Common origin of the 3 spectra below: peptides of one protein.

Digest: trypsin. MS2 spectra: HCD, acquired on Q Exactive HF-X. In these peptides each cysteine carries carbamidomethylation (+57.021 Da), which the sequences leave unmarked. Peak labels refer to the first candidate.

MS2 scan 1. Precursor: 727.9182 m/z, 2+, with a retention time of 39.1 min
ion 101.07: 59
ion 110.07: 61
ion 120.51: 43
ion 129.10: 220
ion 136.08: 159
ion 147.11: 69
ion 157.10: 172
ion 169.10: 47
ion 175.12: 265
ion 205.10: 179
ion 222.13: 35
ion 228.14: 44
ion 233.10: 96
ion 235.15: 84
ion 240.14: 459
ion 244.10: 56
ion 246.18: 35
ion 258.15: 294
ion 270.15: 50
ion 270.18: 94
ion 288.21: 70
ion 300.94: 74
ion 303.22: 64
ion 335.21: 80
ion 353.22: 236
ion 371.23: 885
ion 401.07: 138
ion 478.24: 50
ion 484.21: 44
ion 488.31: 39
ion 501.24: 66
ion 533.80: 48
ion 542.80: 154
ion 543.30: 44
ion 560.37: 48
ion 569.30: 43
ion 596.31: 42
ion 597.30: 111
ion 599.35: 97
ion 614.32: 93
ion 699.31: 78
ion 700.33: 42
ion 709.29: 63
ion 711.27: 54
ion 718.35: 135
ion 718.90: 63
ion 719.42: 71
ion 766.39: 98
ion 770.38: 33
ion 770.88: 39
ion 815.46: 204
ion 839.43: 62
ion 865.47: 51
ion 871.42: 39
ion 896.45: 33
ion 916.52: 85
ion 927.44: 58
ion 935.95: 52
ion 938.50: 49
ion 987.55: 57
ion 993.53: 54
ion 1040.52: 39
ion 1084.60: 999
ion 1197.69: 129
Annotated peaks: 129.10 is y1-H2O | 147.11 is y1 | 169.10 is internal PA | 240.14 is b2-H2O | 246.18 is y2 | 258.15 is b2 | 270.15 is internal PAT | 353.22 is b3-H2O | 371.23 is b3 | 533.80 is y10-H2O(2+) | 542.80 is y10(2+) | 597.30 is internal PATPTE | 599.35 is y11(2+) | 719.42 is b7-H2O | 815.46 is y7 | 916.52 is y8 | 987.55 is y9 | 1084.60 is y10 | 1197.69 is y11
Sequence: EKLPATPTEEIVK, secure, 99%

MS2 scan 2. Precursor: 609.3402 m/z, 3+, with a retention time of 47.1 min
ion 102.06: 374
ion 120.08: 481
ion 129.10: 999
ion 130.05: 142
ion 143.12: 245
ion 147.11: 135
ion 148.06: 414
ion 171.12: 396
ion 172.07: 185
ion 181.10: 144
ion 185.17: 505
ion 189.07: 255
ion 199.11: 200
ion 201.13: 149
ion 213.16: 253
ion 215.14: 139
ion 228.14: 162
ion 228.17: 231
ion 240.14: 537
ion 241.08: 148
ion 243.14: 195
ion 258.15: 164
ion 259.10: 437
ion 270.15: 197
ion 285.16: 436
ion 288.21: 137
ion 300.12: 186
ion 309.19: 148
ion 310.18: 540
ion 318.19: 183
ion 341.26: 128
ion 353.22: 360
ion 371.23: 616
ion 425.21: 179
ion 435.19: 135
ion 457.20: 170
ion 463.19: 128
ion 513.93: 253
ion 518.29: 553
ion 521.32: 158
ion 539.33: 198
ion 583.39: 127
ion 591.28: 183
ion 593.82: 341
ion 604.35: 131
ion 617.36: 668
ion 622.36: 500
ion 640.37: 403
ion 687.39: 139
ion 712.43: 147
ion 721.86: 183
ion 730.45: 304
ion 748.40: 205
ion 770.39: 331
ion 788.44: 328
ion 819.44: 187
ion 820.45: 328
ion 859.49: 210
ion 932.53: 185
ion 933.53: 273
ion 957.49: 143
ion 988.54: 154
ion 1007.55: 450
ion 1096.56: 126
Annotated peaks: 102.06 is a1 | 130.05 is y1-H2O | 148.06 is y1 | 240.14 is b2-H2O | 258.15 is b2 | 259.10 is y2-H2O | 270.15 is internal PAT | 309.19 is y5(2+) | 341.26 is internal IVK | 353.22 is b3-H2O | 371.23 is b3 | 457.20 is internal PTEE | 518.29 is y4 | 521.32 is b5-H2O | 539.33 is b5 | 593.82 is y10(2+) | 617.36 is y5 | 622.36 is b6-H2O | 640.37 is b6 | 712.43 is y6-H2O | 730.45 is y6 | 859.49 is y7 | 1096.56 is b10
Sequence: EKLPATPTEEIVKIEE, secure, 99%

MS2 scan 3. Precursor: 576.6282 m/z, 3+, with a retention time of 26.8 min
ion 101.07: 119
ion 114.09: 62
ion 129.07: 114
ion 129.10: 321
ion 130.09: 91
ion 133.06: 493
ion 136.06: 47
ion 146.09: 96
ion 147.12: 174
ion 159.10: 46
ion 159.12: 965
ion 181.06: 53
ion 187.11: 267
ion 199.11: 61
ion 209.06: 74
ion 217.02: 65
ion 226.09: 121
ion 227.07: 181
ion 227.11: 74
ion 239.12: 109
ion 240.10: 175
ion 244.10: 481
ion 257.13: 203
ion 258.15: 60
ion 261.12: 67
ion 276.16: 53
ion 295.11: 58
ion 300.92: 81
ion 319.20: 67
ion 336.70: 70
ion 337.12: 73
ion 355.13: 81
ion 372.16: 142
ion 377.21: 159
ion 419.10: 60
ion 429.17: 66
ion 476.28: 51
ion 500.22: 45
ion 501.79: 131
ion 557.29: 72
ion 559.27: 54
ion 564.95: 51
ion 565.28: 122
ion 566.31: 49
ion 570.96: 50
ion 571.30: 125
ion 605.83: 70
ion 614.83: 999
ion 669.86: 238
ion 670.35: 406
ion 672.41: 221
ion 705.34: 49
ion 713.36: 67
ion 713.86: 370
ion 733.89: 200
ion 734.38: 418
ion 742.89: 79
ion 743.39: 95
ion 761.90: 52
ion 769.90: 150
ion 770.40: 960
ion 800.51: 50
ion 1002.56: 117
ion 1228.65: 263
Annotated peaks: 101.07 is Imm-Q | 129.10 is y1-H2O | 130.09 is y1-NH3 | 147.12 is y1 | 199.11 is internal PE-CO | 226.09 is b2-H2O | 227.07 is b2-NH3 | 227.11 is internal PE | 244.10 is b2 | 257.13 is internal QQ | 258.15 is y2-H2O | 276.16 is y2 | 336.70 is y6(2+) | 355.13 is b3-NH3 | 372.16 is b3 | 377.21 is y3 | 429.17 is internal PESD | 476.28 is y4 | 500.22 is b4 | 501.79 is y9(2+) | 566.31 is y10(2+) | 570.96 is prec-NH3(3+) | 605.83 is y11-H2O(2+) | 614.83 is y11(2+) | 669.86 is y12-H2O(2+) | 670.35 is y12-NH3(2+) | 672.41 is y6 | 733.89 is y13-H2O(2+) | 734.38 is y13-NH3(2+) | 742.89 is y13(2+) | 743.39 is y13(2+) iso1 | 1002.56 is y9 | 1228.65 is y11
Sequence: DQQQPESDKPVVTEK, secure, 99%

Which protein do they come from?
ATP-dependent Clp protease ATP-binding subunit (CKN69_08040, A0A5F0MEA2, Carnobacterium divergens).

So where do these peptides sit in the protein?
DQQQPESDKPVVTEK (389-403), EKLPATPTEEIVK (728-740), EKLPATPTEEIVKIEE (728-743).

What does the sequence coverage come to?
The covered part amounts to 31 of 743 residues (4%).